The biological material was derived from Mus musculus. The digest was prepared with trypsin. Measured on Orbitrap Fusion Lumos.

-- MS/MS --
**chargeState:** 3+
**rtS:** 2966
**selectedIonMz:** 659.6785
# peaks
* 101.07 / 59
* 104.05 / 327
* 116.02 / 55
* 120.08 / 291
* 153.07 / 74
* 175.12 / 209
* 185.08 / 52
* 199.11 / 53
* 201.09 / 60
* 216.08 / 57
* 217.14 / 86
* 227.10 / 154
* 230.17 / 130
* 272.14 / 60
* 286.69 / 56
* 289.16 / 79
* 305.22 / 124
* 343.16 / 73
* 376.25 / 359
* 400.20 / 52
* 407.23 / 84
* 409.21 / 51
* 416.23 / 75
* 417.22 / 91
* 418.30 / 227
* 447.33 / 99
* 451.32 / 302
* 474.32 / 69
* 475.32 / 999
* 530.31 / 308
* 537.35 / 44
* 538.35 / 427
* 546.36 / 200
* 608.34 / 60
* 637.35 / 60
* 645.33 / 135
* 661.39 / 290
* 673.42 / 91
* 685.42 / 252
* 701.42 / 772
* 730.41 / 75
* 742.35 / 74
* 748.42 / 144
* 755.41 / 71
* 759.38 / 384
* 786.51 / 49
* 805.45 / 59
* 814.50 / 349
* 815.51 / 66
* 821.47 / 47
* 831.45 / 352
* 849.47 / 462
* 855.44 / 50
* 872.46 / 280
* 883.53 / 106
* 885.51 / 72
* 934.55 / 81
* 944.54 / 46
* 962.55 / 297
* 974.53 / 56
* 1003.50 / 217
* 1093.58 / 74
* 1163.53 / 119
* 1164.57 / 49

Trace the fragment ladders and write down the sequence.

Precursor at m/z 659.6785 and 3+, hence neutral mass 1976.014 Da.

Start at 19.018 (water plus a proton) and follow the y series from the C-terminus:
y1 175.12: +156.10 = R
y2 289.16: +114.04 = N
y3 417.22: +128.06 = Q
y4 530.31: +113.09 = L/I
y5 645.33: +115.02 = D
y6 759.38: +114.05 = N
y7 872.46: +113.08 = L/I
y8 1003.50: +131.04 = M
y9 1163.53: +160.03 = C(+57.02)
Gap from the last y ion to MH+: 813.49 = a gap, left open

With a proton (1.007) as the starting point, the b ladder from the N-terminus reads:
b1 376.25: +375.24 = A with the terminal +304.21
b2 475.32: +99.07 = V
b4 701.42: +226.10 = a gap (could be E + P, in either order)
b5 814.50: +113.08 = L/I
b6 974.53: +160.03 = C(+57.02)

These singly charged ions give only part of the sequence: [TMTpro]-AV<226.10>LC[Carbamidomethyl]MLNDLQNR. L = Leu or Ile.

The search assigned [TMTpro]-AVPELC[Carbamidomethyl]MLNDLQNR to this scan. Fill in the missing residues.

- PE: calculated 226.095, observed 226.10
Whole peptide: calculated 1976.014 Da, measured 1976.014.

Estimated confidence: almost certain
Peaks accounted for: 101.07: immonium Q, 104.05: immonium M, 175.12: y1, 199.11: int PE-CO, 227.10: int PE, 272.14: y2-NH3, 289.16: y2, 305.22: whole tag, 343.16: int LND, 376.25: b1, 400.20: y3-NH3, 417.22: y3, 447.33: a2, 475.32: b2, 530.31: y4, 645.33: y5, 673.42: a4, 701.42: b4, 742.35: y6-NH3, 759.38: y6, 814.50: b5, 855.44: y7-NH3, 872.46: y7, 974.53: b6, 1003.50: y8, 1163.53: y9